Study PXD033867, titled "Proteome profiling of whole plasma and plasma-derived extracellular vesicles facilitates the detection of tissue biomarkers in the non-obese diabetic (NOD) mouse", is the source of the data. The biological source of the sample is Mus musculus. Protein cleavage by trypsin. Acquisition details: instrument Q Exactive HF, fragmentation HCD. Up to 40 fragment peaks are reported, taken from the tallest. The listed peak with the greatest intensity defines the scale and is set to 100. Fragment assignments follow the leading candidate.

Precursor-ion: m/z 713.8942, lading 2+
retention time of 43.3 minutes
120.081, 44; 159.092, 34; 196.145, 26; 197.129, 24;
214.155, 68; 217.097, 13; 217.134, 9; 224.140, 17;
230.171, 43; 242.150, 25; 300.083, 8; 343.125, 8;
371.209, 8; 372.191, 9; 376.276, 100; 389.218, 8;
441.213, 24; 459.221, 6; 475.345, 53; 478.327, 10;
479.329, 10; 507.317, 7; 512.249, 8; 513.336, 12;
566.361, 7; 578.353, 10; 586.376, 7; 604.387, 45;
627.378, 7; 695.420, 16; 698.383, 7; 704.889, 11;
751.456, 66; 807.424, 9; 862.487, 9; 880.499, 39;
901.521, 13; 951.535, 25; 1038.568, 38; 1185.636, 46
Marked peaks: 376.276 is y1 +K(tmt), 475.345 is y2 +V, 604.387 is y3 +E, 751.456 is y4 +F, 880.499 is y5 +E, 951.535 is y6 +A, 1038.568 is y7 +S, 1185.636 is y8 +F, 242.150 is b2 +QI, 389.218 is b3 +F, 586.376 is y3-H2O, 862.487 is y5-H2O, 224.140 is b2-H2O, 371.209 is b3-H2O, 372.191 is b3-NH3, 459.221 is b4-NH3, 214.155 is a2, 704.889 is precursor-H2O++, 120.081 is Imm-F, 230.171 is cleaved tag
Candidate sequences:
1. QIFSAEFEVK(tmt)	99%
Modified residues: a TMT 6/10/11-plex tag on K10; Formula: C64[13C]4H104N13[15N]O19; Calculated monoisotopic mass: 1425.7707 Da; Species: Mus musculus; Observed mass: 1425.774 Da